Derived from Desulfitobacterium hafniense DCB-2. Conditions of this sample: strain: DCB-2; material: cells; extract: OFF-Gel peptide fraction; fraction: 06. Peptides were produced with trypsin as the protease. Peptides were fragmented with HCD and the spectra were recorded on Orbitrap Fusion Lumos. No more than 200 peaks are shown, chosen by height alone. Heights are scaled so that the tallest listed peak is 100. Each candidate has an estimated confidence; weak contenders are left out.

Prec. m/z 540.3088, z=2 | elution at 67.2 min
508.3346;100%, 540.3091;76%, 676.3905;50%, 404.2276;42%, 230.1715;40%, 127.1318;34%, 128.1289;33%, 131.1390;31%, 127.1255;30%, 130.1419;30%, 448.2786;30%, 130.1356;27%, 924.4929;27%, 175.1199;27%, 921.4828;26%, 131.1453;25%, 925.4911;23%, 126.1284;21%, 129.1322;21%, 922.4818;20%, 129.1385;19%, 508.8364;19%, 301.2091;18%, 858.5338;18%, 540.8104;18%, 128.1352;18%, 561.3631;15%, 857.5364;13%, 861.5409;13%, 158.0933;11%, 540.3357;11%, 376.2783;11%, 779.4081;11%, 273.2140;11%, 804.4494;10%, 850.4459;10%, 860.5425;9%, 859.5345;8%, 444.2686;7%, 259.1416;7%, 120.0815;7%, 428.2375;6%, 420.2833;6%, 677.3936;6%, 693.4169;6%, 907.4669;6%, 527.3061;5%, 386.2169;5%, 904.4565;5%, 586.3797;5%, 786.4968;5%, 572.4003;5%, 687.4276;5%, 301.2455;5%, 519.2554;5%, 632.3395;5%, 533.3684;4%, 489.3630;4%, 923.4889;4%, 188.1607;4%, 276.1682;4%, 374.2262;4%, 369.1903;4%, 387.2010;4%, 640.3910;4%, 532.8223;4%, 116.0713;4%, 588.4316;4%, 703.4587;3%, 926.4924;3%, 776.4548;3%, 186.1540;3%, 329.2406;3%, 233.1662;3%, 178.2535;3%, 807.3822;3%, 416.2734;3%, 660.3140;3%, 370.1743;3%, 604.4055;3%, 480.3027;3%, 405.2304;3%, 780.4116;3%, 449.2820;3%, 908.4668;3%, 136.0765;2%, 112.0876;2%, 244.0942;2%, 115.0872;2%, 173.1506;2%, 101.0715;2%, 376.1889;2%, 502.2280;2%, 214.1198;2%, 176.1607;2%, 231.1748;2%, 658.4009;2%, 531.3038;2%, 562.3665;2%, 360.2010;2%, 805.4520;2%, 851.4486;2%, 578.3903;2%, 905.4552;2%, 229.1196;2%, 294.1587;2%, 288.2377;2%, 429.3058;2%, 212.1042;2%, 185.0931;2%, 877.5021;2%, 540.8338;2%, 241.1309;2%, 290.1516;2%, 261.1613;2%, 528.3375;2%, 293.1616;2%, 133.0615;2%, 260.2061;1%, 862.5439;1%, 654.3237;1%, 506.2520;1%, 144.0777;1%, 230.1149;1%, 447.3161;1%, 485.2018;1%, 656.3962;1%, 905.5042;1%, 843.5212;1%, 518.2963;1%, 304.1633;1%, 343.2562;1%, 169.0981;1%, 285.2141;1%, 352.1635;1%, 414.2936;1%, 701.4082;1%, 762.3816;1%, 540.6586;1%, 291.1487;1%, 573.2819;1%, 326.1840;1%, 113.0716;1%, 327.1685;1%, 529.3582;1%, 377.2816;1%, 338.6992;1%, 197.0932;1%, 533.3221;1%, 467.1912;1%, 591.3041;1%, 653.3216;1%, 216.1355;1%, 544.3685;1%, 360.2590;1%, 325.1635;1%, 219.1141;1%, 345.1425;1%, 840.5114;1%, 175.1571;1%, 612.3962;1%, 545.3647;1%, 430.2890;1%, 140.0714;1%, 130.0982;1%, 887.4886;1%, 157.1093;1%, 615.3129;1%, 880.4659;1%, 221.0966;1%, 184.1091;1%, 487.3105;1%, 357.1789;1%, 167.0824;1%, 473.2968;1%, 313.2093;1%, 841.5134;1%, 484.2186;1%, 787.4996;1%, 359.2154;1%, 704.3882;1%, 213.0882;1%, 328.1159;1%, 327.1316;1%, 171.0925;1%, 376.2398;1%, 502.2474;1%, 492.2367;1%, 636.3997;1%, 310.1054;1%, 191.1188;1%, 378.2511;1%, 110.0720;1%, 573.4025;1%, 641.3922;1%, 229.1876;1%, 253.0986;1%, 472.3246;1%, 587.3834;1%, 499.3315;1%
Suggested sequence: (tmt)-AFIDQTR (prob. 99%)
PTMs: a TMT 6/10/11-plex tag on the N-terminus
Precursor mass error: +5.2 ppm
Matched intensity: 57%
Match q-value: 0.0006
From protein: Hydrogenase large subunit domain protein (Dhaf_0996, B8FYG9)
Position in protein: 117-123
Precursor neutral mass: 1078.603 Da
Peak assignments: 175.1199 y_1, 276.1682 y_2, 404.2276 y_3, 519.2554 y_4, 632.3395 y_5, 779.4081 y_6, 301.2091 b_1, 448.2786 b_2, 561.3631 b_3, 676.3905 b_4, 804.4494 b_5, 905.5042 b_6, 157.1093 y_1-H2O, 158.0933 y_1-NH3, 259.1416 y_2-NH3, 386.2169 y_3-H2O, 387.2010 y_3-NH3, 502.2280 y_4-NH3, 615.3129 y_5-NH3, 762.3816 y_6-NH3, 887.4886 b_6-H2O, 273.2140 a_1, 420.2833 a_2, 533.3684 a_3, 776.4548 a_5, 877.5021 a_6, 531.3038 p-H2O^2+, 540.3091 p^2+, 327.1316 int DQT-H2O, 345.1425 int DQT, 357.1789 int IDQ, 376.1889 int FID, 101.0715 imm(Q), 112.0876 imm(R-NH3), 120.0815 imm(F), 230.1715 whole tag, 126.1284 tag reporter, 127.1255 tag reporter, 127.1318 tag reporter, 128.1289 tag reporter, 128.1352 tag reporter, 129.1322 tag reporter, 129.1385 tag reporter, 130.1356 tag reporter, 130.1419 tag reporter, 131.1390 tag reporter, 131.1453 tag reporter, 231.1748 whole tag isotope, 405.2304 y_3 isotope, 449.2820 b_2 isotope, 540.8104 p^2+ isotope, 562.3665 b_3 isotope, 677.3936 b_4 isotope, 780.4116 y_6 isotope, 805.4520 b_5 isotope